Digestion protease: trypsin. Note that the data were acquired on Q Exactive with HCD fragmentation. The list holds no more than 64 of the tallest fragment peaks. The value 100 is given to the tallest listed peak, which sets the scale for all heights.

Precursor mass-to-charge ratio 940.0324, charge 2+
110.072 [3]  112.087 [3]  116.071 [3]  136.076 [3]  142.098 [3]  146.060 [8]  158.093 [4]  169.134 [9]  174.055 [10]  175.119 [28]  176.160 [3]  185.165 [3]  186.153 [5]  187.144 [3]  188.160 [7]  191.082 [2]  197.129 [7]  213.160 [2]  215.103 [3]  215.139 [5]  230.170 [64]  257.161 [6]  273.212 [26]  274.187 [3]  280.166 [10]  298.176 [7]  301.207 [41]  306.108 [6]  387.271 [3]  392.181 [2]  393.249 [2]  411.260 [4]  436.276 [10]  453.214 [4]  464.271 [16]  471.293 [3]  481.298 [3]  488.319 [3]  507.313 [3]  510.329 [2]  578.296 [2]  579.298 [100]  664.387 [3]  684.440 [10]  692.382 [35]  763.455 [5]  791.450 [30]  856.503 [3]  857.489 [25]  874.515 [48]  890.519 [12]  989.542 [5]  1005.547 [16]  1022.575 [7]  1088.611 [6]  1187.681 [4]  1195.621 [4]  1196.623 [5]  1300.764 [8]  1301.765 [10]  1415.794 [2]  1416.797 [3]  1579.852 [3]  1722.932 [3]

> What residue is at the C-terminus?
Arginine, R.

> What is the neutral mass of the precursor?
1878.050 Da, which is the difference m/z − 1.00728 multiplied by 2.

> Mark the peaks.
175.119 is y1 +R | 274.187 is y2 +V | 387.271 is y3 +L | 488.319 is y4 +T | 684.440 is y6 +PV | 874.515 is y7 +W[Trp->Kynurenin] | 989.542 is y8 +D | 1088.611 is y9 +V | 1187.681 is y10 +V | 1300.764 is y11 +L | 1415.794 is y12 +D | 301.207 is b1 +[TMT6plex]-A | 464.271 is b2 +Y | 579.298 is b3 +D | 692.382 is b4 +L | 791.450 is b5 +V | 890.519 is b6 +V | 1005.547 is b7 +D | 1195.621 is b8 +W[Trp->Kynurenin] | 158.093 is y1-NH3 | 257.161 is y2-NH3 | 471.293 is y4-NH3 | 856.503 is y7-H2O | 857.489 is y7-NH3 | 273.212 is a1 | 436.276 is a2 | 664.387 is a4 | 763.455 is a5 | 169.134 is PV-CO internal | 185.165 is LV-CO internal | 187.144 is TL-CO internal | 197.129 is PV internal | 213.160 is LV internal | 215.103 is VD internal | 215.139 is TL internal | 280.166 is PVT-H2O internal | 298.176 is PVT internal | 306.108 is DW[Trp->Kynurenin] internal | 392.181 is YDL internal | 411.260 is PVTL internal | 510.329 is PVTLV internal | 112.087 is immonium R-NH3 | 136.076 is immonium Y | 230.170 is cleaved tag | 1196.623 is b8 isotope | 1301.765 is y11 isotope | 1416.797 is y12 isotope

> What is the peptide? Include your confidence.
[TMT6plex]-AYDLVVDW[Trp->Kynurenin]PVTLVR
Conf.: fairly confident

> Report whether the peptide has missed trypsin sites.
None were missed.